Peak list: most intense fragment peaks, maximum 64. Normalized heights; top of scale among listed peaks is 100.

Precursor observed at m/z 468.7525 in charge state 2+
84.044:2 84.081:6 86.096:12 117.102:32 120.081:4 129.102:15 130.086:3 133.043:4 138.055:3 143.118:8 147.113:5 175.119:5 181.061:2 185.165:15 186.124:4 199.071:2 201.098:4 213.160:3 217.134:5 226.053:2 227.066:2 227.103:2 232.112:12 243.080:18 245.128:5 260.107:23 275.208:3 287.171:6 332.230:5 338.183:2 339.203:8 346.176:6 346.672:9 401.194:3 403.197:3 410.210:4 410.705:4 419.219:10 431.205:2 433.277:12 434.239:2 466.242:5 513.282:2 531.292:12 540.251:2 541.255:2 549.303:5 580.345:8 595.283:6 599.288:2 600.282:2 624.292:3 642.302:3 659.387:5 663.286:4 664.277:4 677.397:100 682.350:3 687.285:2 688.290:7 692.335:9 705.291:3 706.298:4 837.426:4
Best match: VC[+57.0215]PFTGKK 99%
Mods: carbamidomethylation on C2 | Chemical formula: C42H69N11O11S | Monoisotopic mass: 935.4899 Da | Matched intensity: 58% | Backbone bonds with an ion: 7 of 7 | Measured neutral mass: 935.490 Da
Peak labels: 84.08 -> K-NH3 immonium; 120.08 -> F immonium; 129.10 -> y1-H2O+; 130.09 -> y1-NH3+; 133.04 -> C(cam) immonium; 147.11 -> y1+; 186.12 -> int(GK); 217.13 -> int(PF-CO); 232.11 -> a2+; 245.13 -> int(PF); 260.11 -> b2+; 275.21 -> y2+; 287.17 -> int(TGK); 332.23 -> y3+; 339.20 -> y6++; 346.18 -> int(PFT); 403.20 -> int(PFTG); 410.21 -> y7-H2O++; 410.71 -> y7-NH3++; 419.22 -> y7++; 433.28 -> y4+; 434.24 -> int(FTGK); 531.29 -> int(PFTGK); 580.35 -> y5+; 659.39 -> y6-H2O+; 677.40 -> y6+; 837.43 -> y7+

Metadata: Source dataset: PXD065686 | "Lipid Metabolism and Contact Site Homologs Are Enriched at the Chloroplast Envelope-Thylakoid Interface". The material is from Lathyrus oleraceus. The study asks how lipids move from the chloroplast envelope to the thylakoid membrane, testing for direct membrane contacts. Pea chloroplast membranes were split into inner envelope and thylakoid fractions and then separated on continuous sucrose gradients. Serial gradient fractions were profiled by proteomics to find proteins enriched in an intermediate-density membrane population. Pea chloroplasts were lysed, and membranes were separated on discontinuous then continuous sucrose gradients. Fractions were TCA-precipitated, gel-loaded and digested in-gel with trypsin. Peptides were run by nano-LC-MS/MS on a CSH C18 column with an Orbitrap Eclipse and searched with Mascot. Experimental condition: material: chloroplast membrane fraction; extract: sucrose gradient membrane fraction, in-gel tryptic digest. The protein sample was treated with trypsin for digestion. What were the spectra measured on? Orbitrap Eclipse.